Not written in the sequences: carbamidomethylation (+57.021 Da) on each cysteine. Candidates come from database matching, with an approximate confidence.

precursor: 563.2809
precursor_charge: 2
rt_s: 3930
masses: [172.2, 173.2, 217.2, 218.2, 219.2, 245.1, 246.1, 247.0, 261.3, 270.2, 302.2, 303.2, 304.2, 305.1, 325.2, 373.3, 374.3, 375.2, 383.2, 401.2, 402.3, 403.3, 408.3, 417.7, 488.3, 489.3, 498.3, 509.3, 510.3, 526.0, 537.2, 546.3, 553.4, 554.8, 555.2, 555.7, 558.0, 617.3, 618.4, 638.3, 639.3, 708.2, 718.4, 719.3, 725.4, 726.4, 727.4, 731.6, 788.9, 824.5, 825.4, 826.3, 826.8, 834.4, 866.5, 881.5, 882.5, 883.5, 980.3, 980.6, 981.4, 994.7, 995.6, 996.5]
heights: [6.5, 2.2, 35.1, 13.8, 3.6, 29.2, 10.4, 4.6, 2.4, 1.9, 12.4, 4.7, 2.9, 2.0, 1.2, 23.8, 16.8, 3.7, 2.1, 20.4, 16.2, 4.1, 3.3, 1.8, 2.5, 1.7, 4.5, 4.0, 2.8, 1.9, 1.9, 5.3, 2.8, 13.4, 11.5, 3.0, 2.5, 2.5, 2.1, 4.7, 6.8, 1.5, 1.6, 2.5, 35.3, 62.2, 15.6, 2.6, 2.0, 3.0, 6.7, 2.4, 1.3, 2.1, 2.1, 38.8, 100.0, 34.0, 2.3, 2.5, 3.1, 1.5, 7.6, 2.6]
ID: MLGVSETFNK, probability 99%
Modified residues: none
Share of listed intensity explained: 37%
Bonds covered: 7 of 9
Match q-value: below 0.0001
Source protein: Glutathione transferase (AB1Y20_019016, A0AB34JQ96)
Protein's organism: Prymnesium parvum
Measured neutral mass: 1124.547 Da
Residues the ladder does not order: M1-L2, N9-K10
Assigned peaks: a2 (217.2), b2 (245.1), y2 (261.3), b3 (302.2), a4 (373.3), b4-18 (383.2), b4 (401.2), y3 (408.3), b5 (488.3), y4 (509.3), precursor-17^2 (555.2), b6 (617.3), y5 (638.3), b7 (718.4), y6 (725.4), y7 (824.5), y8 (881.5)

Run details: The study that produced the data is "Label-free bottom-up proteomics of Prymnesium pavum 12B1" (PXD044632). The sample analysed here came from Prymnesium parvum. Experimental condition: strain: 12B1; material: lyophilized cell pellet; extract: tryptic peptides (urea/SDS lysate). Peptides were produced with trypsin as the protease. Note that the data were acquired on Orbitrap Fusion with CID fragmentation. Fragment m/z values are accurate only to about 0.5.